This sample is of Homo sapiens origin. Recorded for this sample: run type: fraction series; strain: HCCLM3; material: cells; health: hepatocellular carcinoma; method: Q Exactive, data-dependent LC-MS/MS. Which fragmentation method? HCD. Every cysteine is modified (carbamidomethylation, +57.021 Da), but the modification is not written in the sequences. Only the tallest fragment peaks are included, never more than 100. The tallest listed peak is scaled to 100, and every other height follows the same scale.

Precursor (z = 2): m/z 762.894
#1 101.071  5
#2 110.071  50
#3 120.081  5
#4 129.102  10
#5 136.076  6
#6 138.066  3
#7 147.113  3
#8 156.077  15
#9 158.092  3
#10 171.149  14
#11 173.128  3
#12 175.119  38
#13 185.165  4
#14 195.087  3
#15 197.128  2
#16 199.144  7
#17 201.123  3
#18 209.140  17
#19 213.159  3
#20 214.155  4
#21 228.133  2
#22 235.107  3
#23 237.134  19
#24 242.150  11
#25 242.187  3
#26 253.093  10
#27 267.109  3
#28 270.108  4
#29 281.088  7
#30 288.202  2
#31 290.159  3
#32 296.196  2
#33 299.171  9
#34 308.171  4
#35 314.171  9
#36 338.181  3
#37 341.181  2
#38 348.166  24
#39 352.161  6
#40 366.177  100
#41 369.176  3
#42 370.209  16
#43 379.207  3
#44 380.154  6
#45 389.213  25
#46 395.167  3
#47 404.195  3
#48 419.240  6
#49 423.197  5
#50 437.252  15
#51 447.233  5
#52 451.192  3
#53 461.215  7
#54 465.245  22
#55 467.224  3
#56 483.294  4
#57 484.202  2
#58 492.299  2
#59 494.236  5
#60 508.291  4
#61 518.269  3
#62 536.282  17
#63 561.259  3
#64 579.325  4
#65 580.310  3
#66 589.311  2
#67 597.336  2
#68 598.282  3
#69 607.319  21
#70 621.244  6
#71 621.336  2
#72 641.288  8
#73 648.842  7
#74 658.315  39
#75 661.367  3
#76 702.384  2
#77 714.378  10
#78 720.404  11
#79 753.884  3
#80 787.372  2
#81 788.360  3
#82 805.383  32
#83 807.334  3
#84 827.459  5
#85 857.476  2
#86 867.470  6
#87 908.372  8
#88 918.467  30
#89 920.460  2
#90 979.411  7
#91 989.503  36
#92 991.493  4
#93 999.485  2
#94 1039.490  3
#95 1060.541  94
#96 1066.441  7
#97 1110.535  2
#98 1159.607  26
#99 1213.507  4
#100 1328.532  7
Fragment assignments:
ion	m/z
b3	366.177
y10	1060.541
immonium H	110.071
y6	658.315
y1	175.119
y9	989.503
y7	805.383
y8	918.467
y11	1159.607
y3	389.213
b3-H2O	348.166
b4	465.245
b6	607.319
int(HV)	237.134
int(HV-CO)	209.140
b5	536.282
a4	437.252
int(VAA)	242.150
b7	720.404
int(DH)	253.093
y6-NH3	641.288
y12(2+)	648.842
int(DHV)	352.161
b8	867.470
b4-H2O	447.233
int(DHVA)	423.197
immonium F	120.081
a6	579.325
int(HVA)	308.171
int(PGD)	270.108
a3	338.181
y5	561.259
y11(2+)	580.310
int(PGDV)	369.176
b5-H2O	518.269
int(HVAA)	379.207
y1-NH3	158.092
precursor-H2O(2+)	753.884
a2	201.123
y7-NH3	788.360
b6-H2O	589.311
int(PGDVD)	484.202
y7-H2O	787.372
Match: LDHVAALFPGDVDR - 99%
PTMs: none
Chemical formula: C68H105N19O21
Matched intensity: 73%
Taxon: Homo sapiens
Neutral mass: 1523.773 Da
Stretches of unproven order: L1-D2, G10-D11, V12-D13
Likely also present: VVDFSATWCGPCK [z=2] - y1 147.113, b2 199.144, b3 314.171, y3 404.195, y4 461.215, y5 621.244, y7 908.372, y8 979.411, y9 1066.441, y10 1213.507, y11 1328.532